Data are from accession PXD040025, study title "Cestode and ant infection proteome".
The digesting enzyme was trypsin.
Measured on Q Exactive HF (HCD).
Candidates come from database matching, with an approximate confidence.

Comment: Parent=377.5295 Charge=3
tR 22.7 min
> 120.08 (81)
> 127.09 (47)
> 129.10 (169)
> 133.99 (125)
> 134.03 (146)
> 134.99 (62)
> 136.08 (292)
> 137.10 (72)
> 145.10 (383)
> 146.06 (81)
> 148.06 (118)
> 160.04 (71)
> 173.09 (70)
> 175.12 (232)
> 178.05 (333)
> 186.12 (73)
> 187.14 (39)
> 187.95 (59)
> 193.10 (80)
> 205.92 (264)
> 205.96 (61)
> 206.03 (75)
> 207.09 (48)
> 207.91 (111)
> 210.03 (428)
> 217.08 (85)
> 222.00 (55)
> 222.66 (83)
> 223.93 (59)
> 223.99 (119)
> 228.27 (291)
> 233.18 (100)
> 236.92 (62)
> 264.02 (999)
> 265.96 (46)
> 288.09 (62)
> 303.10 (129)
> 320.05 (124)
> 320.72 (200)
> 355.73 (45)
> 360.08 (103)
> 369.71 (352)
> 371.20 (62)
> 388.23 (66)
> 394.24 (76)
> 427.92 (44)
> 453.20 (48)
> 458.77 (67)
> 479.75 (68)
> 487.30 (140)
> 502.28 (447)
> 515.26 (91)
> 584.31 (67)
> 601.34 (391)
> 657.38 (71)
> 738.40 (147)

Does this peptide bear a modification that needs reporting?
None to report.

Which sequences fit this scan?
* TAGYHNVNVR (prob. 99%)

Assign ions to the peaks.
136.08 Y immonium
145.10 a2
173.09 b2
175.12 y1
369.71 y6^2
371.20 y3-NH3
388.23 y3
479.75 y8^2
487.30 y4
515.26 y9^2
601.34 y5
738.40 y6

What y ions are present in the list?
y1, y3, y4, y5, y6, y8 and y9.